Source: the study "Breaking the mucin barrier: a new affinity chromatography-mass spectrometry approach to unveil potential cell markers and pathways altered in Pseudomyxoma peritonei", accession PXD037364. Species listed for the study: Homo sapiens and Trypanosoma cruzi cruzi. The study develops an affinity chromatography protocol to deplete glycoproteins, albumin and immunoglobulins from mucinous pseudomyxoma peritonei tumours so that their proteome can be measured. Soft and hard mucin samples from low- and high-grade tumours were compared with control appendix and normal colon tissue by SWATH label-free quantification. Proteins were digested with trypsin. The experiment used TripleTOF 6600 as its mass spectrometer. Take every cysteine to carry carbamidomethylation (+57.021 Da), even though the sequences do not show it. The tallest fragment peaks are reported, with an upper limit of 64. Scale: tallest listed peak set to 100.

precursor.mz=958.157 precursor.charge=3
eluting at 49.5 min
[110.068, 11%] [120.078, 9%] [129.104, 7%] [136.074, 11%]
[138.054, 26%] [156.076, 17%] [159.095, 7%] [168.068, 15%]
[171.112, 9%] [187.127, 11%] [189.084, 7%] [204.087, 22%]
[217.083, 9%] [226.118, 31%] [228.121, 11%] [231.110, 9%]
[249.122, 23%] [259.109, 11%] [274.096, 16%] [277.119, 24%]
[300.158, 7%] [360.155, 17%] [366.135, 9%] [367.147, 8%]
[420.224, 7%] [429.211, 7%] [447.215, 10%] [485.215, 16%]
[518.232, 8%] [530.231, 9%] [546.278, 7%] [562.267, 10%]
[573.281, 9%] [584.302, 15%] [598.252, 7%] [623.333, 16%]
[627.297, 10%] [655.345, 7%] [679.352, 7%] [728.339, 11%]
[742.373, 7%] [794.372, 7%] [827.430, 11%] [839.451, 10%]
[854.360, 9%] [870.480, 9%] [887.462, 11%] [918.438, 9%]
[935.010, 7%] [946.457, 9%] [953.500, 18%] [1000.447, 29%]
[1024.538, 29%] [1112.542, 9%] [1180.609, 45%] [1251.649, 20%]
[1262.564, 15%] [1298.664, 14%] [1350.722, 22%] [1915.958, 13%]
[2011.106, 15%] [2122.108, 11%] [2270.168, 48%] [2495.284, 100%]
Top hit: EFTPQMQAAYQKVVAGVANALAHKYH - 99%
Mods: none
Chemical formula: C130H198N36O36S
Share of listed intensity explained: 55%
Organism: Homo sapiens
Labelled peaks:
| m/z | ion |
|---|---|
| 110.068 | imm(H) |
| 136.074 | imm(Y) |
| 156.076 | y1 |
| 171.112 | int. VA |
| 226.118 | int. PQ |
| 249.122 | a2 |
| 259.109 | b2-18 |
| 277.119 | b2 |
| 360.155 | b3-18 |
| 420.224 | y7(2+) |
| 485.215 | int. PQMQ |
| 584.302 | y4 |
| 839.451 | y7 |
| 935.010 | y17(2+) |
| 953.500 | y8 |
| 1024.538 | y9 |
| 1180.609 | y11 |
| 1251.649 | y12 |
| 1298.664 | y24(2+) |
| 1350.722 | y13 |
| 2011.106 | y19 |
| 2122.108 | y20-17 |
| 2270.168 | y21 |
| 2495.284 | y23 |